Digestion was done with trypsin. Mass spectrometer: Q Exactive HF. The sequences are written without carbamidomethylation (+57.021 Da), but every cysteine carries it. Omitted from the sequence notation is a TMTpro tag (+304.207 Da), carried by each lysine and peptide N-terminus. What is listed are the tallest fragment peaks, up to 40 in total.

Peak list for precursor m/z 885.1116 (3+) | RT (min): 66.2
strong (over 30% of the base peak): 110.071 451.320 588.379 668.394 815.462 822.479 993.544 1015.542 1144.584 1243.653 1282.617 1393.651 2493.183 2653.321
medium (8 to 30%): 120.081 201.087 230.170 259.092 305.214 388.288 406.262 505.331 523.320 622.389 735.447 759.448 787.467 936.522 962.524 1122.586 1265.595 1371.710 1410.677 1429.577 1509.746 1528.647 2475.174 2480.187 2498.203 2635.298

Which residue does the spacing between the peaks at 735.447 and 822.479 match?
Gap of 87.032 observed, consistent with residue mass 87.032 for serine (S).

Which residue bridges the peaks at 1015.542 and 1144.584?
Subtraction gives 129.042, which matches the residue mass of glutamate (E) (129.043).

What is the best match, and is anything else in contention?
TVYFAEEVQCEGNSFHK (99%)

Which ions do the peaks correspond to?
{"451.320": "y1 +K", "588.379": "y2 +H", "735.447": "y3 +F", "822.479": "y4 +S", "936.522": "y5 +N", "993.544": "y6 +G", "1122.586": "y7 +E", "1282.617": "y8 +C", "1410.677": "y9 +Q", "1509.746": "y10 +V", "406.262": "b1 +T", "505.331": "b2 +V", "668.394": "b3 +Y", "815.462": "b4 +F", "1015.542": "b6 +AE", "1144.584": "b7 +E", "1243.653": "b8 +V", "1371.710": "b9 +Q", "1265.595": "y8-NH3", "1393.651": "y9-NH3", "787.467": "a4", "2653.321": "p", "201.087": "int AE", "259.092": "int EE", "110.071": "Imm-H", "120.081": "Imm-F", "305.214": "tag ion"}

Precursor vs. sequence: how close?
The calculated m/z is 885.1119, so the error is -0.4 ppm.